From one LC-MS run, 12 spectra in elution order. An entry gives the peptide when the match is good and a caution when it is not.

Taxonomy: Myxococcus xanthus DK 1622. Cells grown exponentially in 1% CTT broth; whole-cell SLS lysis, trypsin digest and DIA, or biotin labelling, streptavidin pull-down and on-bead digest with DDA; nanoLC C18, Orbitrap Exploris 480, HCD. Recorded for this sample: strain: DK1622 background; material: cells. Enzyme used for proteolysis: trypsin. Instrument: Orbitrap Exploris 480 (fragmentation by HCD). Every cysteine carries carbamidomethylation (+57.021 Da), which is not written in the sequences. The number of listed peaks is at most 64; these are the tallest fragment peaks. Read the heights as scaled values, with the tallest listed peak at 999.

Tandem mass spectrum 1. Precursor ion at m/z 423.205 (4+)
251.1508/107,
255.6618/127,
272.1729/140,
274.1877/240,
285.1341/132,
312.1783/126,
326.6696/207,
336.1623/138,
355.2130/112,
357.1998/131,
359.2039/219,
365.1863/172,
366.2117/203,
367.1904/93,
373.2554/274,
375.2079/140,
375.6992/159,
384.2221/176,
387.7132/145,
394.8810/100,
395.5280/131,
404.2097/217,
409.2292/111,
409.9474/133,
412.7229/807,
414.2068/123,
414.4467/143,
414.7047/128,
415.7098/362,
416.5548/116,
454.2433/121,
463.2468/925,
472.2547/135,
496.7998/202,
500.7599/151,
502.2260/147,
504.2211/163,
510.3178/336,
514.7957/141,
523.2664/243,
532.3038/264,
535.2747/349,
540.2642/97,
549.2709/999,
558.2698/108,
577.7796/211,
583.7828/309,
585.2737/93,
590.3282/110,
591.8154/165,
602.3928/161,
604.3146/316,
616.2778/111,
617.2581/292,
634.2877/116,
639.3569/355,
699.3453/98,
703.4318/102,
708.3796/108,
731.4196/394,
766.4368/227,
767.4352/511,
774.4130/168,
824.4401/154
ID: QKFDDMTGQEHVVR (prob. 0.99)
Modified residues: none | Chemical formula: C71H112N22O24S | Explained intensity: 33% | Source protein: DNA polymerase III subunit gamma/tau (dnaX, Q1DAZ7)
Assignments: 274.19 = y2; 373.26 = y3; 510.32 = y4; 255.66 = y4²⁺; 639.36 = y5; 824.44 = y7; 412.72 = y7²⁺; 463.25 = y8²⁺; 634.29 = b5; 375.21 = y6-H2O²⁺; 375.70 = y6-NH3²⁺; 404.21 = y7-NH3²⁺; 454.24 = y8-H2O²⁺; 502.23 = b4-NH3; 616.28 = b5-H2O; 617.26 = b5-NH3

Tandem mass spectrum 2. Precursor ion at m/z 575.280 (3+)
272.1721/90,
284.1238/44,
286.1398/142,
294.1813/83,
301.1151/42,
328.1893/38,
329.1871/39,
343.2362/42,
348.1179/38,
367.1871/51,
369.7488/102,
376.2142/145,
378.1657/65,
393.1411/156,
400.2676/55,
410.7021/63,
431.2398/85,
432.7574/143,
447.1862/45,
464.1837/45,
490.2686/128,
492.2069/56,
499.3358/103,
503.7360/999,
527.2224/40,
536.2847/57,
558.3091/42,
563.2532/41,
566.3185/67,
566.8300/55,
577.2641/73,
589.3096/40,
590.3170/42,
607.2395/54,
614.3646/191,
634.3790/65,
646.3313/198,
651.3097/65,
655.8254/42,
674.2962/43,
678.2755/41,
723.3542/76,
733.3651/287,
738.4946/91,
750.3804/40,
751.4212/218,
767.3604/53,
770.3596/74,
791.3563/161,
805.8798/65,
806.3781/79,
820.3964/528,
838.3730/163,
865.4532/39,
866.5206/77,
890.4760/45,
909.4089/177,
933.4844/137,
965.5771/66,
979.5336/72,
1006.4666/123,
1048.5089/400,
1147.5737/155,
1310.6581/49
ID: LAN(+0.98)NYVDISSGSAHFK (prob. 0.55) / LANN(+0.98)YVDISSGSAHFK (prob. 0.45)
Source protein: Beta sliding clamp (dnaN, Q1DFQ6)
Assignments (best match): 294.18 = y2; 431.24 = y3; 589.31 = y5; 646.33 = y6; 733.37 = y7; 367.19 = y7²⁺; 820.40 = y8; 410.70 = y8²⁺; 933.48 = y9; 1048.51 = y10; 1147.57 = y11; 1310.66 = y12; 655.83 = y12²⁺; 770.36 = y14²⁺; 805.88 = y15²⁺; 577.26 = b5; 791.36 = b7; 301.12 = int AN(+0.98)N; 328.19 = int VDI; 378.17 = int YVD; 393.14 = int N(+0.98)NY; 492.21 = int N(+0.98)NYV; 806.38 = y15²⁺ isotope

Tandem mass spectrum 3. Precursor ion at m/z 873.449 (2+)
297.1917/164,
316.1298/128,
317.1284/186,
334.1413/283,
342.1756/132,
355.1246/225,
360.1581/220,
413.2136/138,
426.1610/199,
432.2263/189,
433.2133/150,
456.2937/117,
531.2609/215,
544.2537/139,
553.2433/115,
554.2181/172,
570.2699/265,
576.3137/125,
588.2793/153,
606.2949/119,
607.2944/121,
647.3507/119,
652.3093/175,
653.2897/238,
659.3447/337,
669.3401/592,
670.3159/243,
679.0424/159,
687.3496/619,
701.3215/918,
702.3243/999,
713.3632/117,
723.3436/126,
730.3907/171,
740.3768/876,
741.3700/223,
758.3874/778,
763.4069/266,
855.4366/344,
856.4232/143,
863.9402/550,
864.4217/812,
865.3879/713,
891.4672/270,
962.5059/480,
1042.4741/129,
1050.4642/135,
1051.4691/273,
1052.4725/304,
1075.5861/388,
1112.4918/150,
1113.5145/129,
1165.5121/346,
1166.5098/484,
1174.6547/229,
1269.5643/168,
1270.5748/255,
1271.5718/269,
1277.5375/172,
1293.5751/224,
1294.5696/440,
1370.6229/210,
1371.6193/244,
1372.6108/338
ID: QQDAQVLAQGYSPAIR picked at isotope +1 (prob. 0.90)
Modified residues: none | Chemical formula: C75H121N23O25 | Explained intensity: 20%
Assignments: 456.29 = y4; 763.41 = y7; 891.47 = y8; 962.51 = y9; 1075.59 = y10; 1174.65 = y11; 670.32 = b6; 355.12 = b3-NH3; 426.16 = b4-NH3; 553.24 = b5-H2O; 554.22 = b5-NH3; 652.31 = b6-H2O; 653.29 = b6-NH3; 863.94 = p-H2O²⁺

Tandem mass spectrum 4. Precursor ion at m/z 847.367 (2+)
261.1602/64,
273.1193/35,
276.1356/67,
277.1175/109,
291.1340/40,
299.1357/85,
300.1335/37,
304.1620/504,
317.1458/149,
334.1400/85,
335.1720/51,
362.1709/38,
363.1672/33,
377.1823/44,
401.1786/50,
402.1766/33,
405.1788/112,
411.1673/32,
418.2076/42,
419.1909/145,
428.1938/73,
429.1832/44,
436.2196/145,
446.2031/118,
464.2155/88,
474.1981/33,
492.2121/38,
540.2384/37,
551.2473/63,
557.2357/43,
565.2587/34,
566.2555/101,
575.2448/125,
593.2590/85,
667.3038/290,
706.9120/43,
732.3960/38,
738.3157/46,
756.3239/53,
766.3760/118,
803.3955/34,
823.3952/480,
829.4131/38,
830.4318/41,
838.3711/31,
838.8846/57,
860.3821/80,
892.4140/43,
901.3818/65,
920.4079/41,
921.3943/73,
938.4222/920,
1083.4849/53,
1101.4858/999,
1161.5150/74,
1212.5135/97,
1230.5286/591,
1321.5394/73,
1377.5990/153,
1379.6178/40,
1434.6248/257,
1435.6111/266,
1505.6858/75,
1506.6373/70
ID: TSAGFEYN(+0.98)GVTFDER (prob. 0.99)
Modified residues: deamidation on N8 | Chemical formula: C74H104N18O28 | Explained intensity: 79% | Source protein: Phospho-2-dehydro-3-deoxyheptonate aldolase (MXAN_3219, Q1D7F5)
Assignments: 304.16 = y2; 419.19 = y3; 566.26 = y4; 667.30 = y5; 766.38 = y6; 823.40 = y7; 938.42 = y8; 1101.49 = y9; 551.25 = y9²⁺; 1230.53 = y10; 1377.60 = y11; 1434.62 = y12; 317.15 = b4; 464.22 = b5; 593.26 = b6; 756.32 = b7; 401.18 = y3-H2O; 920.41 = y8-H2O; 921.39 = y8-NH3; 1083.48 = y9-H2O; 1212.51 = y10-H2O; 299.14 = b4-H2O; 446.20 = b5-H2O; 575.24 = b6-H2O; 738.32 = b7-H2O; 436.22 = a5; 565.26 = a6; 838.37 = p-H2O²⁺; 276.14 = int AGF; 277.12 = int FE; 334.14 = int GFE; 363.17 = int SAGF; 405.18 = int AGFE

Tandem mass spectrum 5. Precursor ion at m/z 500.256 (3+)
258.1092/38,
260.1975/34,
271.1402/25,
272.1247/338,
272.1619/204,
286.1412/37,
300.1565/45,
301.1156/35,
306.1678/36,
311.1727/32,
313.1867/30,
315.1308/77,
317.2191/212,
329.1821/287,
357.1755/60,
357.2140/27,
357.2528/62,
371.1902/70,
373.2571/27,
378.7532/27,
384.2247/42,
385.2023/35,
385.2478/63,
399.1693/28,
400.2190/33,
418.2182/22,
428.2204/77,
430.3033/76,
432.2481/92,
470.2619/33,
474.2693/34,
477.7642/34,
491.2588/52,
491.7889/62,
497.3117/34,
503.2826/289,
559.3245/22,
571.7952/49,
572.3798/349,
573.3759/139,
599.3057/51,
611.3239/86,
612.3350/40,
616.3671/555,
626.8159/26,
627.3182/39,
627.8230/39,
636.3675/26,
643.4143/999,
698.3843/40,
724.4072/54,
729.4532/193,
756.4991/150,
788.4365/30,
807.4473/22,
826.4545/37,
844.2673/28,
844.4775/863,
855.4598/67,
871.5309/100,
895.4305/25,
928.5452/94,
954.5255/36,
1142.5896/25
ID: LDQGMVMIHLDAR (prob. 0.65) / other (prob. 0.35)
Assignments: 474.27 = y4; 611.32 = y5; 306.17 = y5²⁺; 724.41 = y6; 855.46 = y7; 428.22 = y7²⁺; 954.53 = y8; 477.76 = y8²⁺; 1142.59 = y10; 571.80 = y10²⁺; 357.18 = b3; 626.82 = y11-H2O²⁺; 627.32 = y11-NH3²⁺; 329.18 = a3; 627.82 = y11-NH3²⁺ isotope

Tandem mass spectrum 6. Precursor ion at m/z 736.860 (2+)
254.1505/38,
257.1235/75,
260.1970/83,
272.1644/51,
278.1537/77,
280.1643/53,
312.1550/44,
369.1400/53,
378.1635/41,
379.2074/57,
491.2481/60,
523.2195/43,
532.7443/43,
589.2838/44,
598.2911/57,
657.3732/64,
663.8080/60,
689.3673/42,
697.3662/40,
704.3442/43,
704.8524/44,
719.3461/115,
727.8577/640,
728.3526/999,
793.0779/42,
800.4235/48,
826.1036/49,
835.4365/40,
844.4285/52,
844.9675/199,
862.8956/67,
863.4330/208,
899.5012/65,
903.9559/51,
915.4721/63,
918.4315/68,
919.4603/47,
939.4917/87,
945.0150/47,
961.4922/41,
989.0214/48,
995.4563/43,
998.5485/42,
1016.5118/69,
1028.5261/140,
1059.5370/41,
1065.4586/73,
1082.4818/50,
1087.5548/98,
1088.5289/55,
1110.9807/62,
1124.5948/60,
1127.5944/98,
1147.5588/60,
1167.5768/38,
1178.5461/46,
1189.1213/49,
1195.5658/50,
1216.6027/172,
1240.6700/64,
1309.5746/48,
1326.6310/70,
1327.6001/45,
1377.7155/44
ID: no reliable match

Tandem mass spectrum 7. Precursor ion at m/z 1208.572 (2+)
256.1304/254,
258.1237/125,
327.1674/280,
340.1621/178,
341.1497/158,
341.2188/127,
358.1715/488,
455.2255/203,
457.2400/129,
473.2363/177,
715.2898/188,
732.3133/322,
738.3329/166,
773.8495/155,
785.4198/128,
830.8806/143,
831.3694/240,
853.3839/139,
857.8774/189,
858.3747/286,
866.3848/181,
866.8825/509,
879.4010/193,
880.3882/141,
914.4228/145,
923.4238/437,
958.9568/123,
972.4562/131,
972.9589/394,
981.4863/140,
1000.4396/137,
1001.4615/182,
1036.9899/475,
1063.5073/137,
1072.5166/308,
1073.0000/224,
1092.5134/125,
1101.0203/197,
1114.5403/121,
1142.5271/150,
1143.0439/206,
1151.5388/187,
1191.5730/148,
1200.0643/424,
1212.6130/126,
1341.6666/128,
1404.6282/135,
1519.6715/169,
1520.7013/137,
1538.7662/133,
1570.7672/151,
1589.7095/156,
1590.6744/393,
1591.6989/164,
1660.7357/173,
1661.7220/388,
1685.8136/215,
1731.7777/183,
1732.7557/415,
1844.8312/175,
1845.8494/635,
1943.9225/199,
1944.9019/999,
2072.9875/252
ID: WASCNIFSTQDHAAAALVQAGTP (prob. 0.90)
Modified residues: only the fixed ones | Chemical formula: C105H158N30O34S | Explained intensity: 32% | Source protein: Adenosylhomocysteinase (ahcY, Q1CY84)
Assignments: 473.24 = y5; 258.12 = b2; 732.31 = b6; 1589.71 = b14; 1660.74 = b15; 1731.78 = b16; 866.38 = b16²⁺; 1844.83 = b17; 1943.92 = b18; 972.46 = b18²⁺; 256.13 = y3-H2O; 327.17 = y4-H2O; 455.23 = y5-H2O; 715.29 = b6-NH3; 857.88 = b16-NH3²⁺; 914.42 = b17-NH3²⁺; 1063.51 = b20-NH3²⁺; 1142.53 = b22-NH3²⁺; 1200.06 = p-NH3²⁺; 341.22 = int LVQ; 358.17 = int QAGT; 858.37 = b16-NH3²⁺ isotope

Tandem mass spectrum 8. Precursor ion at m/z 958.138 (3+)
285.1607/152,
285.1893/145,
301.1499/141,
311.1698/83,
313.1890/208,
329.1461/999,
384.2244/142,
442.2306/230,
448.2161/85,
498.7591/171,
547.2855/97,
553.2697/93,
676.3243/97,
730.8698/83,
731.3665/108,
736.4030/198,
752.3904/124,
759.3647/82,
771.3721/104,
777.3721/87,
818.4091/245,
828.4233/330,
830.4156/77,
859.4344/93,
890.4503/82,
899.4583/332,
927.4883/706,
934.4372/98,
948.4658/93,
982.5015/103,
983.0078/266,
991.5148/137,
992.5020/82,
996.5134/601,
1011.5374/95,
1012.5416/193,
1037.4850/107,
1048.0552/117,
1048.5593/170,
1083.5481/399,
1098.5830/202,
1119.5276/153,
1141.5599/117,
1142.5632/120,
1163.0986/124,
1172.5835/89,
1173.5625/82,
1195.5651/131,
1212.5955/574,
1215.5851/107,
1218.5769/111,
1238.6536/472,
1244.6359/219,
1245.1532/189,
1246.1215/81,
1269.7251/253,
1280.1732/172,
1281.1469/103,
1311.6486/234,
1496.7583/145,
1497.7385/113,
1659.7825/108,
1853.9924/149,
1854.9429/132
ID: NDVLPNVNQFAYGQVESPYGSGQFIK picked at isotope +1 (prob. 0.90)
Modified residues: none | Chemical formula: C130H191N33O41 | Explained intensity: 42% | Source protein: Stress response protein (MXAN_5827, Q1D059)
Assignments: 736.40 = y7; 899.46 = y8; 996.51 = y9; 498.76 = y9²⁺; 1083.55 = y10; 1311.65 = y12; 1496.76 = y14; 830.42 = y15²⁺; 1215.59 = y22²⁺; 329.15 = b3; 442.23 = b4; 752.39 = b7; 1141.56 = b10; 1212.60 = b11; 1659.78 = b15; 1195.57 = b11-NH3; 301.15 = a3; 311.17 = int PNV; 448.22 = int YGQV; 553.27 = int PNVNQ; 1142.56 = b10 isotope

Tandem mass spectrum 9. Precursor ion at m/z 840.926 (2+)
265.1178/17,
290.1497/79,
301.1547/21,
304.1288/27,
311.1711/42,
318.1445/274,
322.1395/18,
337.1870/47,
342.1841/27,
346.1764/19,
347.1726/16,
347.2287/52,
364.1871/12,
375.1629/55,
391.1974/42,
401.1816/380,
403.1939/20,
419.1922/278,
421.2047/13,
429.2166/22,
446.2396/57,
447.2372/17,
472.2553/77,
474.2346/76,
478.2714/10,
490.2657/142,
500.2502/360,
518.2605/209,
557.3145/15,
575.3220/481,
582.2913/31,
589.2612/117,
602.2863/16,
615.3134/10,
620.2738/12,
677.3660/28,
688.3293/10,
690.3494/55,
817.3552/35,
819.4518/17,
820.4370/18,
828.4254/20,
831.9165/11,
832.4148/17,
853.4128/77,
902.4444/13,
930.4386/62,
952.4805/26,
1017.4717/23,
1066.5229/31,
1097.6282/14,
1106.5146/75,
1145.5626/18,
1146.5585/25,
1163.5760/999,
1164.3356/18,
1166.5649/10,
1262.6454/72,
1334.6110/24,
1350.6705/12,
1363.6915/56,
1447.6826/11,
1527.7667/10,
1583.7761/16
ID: PGYTVPNVYDPMISK (prob. 0.90)
Modified residues: none | Chemical formula: C77H117N17O23S | Explained intensity: 88% | Source protein: Propionyl-CoA carboxylase, alpha subunit (pccA, Q1DDA2)
Assignments: 347.23 = y3; 478.27 = y4; 575.32 = y5; 690.35 = y6; 853.41 = y7; 952.48 = y8; 1066.52 = y9; 1163.58 = y10; 582.29 = y10²⁺; 1262.65 = y11; 1363.69 = y12; 1583.78 = y14; 318.14 = b3; 419.19 = b4; 518.26 = b5; 615.31 = b6; 828.43 = b8; 1106.51 = b10; 1334.61 = b12; 1447.68 = b13; 557.31 = y5-H2O; 1145.56 = y10-H2O; 1146.56 = y10-NH3; 401.18 = b4-H2O; 500.25 = b5-H2O; 290.15 = a3; 391.20 = a4; 490.27 = a5; 831.92 = p-H2O²⁺; 265.12 = int YT; 304.13 = int GYT-H2O; 311.17 = int VPN; 322.14 = int GYT; 342.18 = int PMI; 346.18 = int YTV-H2O; 364.19 = int YTV; 421.20 = int GYTV; 429.22 = int PMIS; 474.23 = int PNVY; 589.26 = int PNVYD; 832.41 = p-H2O²⁺ isotope

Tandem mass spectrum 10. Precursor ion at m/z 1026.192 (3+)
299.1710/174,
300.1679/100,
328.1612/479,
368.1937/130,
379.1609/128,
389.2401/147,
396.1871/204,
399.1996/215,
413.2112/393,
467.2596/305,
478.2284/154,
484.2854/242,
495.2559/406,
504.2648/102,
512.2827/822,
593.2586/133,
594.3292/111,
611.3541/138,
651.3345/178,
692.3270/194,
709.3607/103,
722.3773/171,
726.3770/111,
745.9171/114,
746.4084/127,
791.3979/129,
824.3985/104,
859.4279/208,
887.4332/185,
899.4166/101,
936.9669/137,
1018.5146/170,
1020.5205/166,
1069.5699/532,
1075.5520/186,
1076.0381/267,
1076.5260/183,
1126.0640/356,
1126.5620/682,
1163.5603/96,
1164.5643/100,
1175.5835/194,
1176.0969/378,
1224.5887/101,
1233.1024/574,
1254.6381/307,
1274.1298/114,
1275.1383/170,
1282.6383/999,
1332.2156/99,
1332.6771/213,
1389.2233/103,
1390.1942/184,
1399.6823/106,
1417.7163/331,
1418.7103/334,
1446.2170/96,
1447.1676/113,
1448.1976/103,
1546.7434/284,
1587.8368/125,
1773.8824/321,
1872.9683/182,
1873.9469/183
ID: AINNVVDVTNYVNLEYGQPLHAFDLEK picked at isotope +1 (prob. 0.99)
Modified residues: none | Chemical formula: C139H211N35O44 | Explained intensity: 72% | Source protein: Phenylalanine--tRNA ligase beta subunit (pheT, Q1D6D9)
Assignments: 389.24 = y3; 504.26 = y4; 651.33 = y5; 722.38 = y6; 859.43 = y7; 1069.57 = y9; 1254.64 = y11; 1417.72 = y12; 709.36 = y12²⁺; 1546.74 = y13; 1773.88 = y15; 887.43 = y15²⁺; 1872.97 = y16; 936.97 = y16²⁺; 1018.51 = y17²⁺; 1075.55 = y18²⁺; 1126.06 = y19²⁺; 1175.58 = y20²⁺; 1233.10 = y21²⁺; 1282.64 = y22²⁺; 1446.22 = y25²⁺; 299.17 = b3; 413.21 = b4; 512.28 = b5; 611.35 = b6; 726.38 = b7; 1224.59 = y21-NH3²⁺; 1274.13 = y22-NH3²⁺; 396.19 = b4-NH3; 495.26 = b5-NH3; 594.33 = b6-NH3; 1399.68 = b13-NH3; 484.29 = a5; 328.16 = int NNV; 379.16 = int TNY; 478.23 = int VTNY; 1126.56 = y19²⁺ isotope; 1418.71 = y12 isotope

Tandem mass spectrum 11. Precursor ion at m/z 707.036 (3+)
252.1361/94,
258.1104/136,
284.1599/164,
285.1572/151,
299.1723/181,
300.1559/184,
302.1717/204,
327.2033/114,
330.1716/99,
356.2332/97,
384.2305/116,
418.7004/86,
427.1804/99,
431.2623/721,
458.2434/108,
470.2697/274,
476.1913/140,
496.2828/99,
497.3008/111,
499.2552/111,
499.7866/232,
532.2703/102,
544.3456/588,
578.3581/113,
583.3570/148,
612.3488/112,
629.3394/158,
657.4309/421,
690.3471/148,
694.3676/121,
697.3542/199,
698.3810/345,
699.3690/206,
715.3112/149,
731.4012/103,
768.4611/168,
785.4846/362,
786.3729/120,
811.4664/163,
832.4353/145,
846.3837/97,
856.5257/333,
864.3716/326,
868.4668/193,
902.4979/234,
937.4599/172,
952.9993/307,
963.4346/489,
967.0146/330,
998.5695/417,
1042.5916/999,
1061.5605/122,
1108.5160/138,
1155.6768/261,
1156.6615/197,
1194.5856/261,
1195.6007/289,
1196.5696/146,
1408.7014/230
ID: VACSLDSMVLGEAQILGQVK picked at isotope +1 (prob. 0.90)
Modified residues: only the fixed ones | Chemical formula: C90H156N24O30S2 | Explained intensity: 41% | Source protein: Glutamyl-tRNA reductase (hemA, Q1D8Z9)
Assignments: 431.26 = y4; 544.35 = y5; 657.43 = y6; 785.48 = y7; 856.53 = y8; 1042.59 = y10; 1155.68 = y11; 963.43 = b9; 356.23 = y3-H2O; 768.46 = y7-NH3; 715.31 = b7-H2O; 258.11 = int GEA; 285.16 = int GQV; 299.17 = int LGQ; 300.16 = int LGE

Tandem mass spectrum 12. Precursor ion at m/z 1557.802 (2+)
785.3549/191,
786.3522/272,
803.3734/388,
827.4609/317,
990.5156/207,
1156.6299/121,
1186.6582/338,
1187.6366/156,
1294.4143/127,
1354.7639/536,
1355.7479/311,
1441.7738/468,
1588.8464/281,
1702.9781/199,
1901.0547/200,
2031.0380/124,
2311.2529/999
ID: EFNQANVPALEAQLFSPAPVYPELEIAR picked at isotope +1 (prob. 0.90)
Modified residues: none | Chemical formula: C143H217N35O43 | Explained intensity: 80% | Source protein: Dipeptidyl-peptidase (MXAN_3774, Q1D5W7)
Assignments: 827.46 = y7; 990.52 = y8; 1186.66 = y10; 1354.76 = y12; 1441.77 = y13; 1588.85 = y14; 1901.05 = y17; 2311.25 = y21; 803.37 = b7; 785.35 = b7-H2O; 786.35 = b7-NH3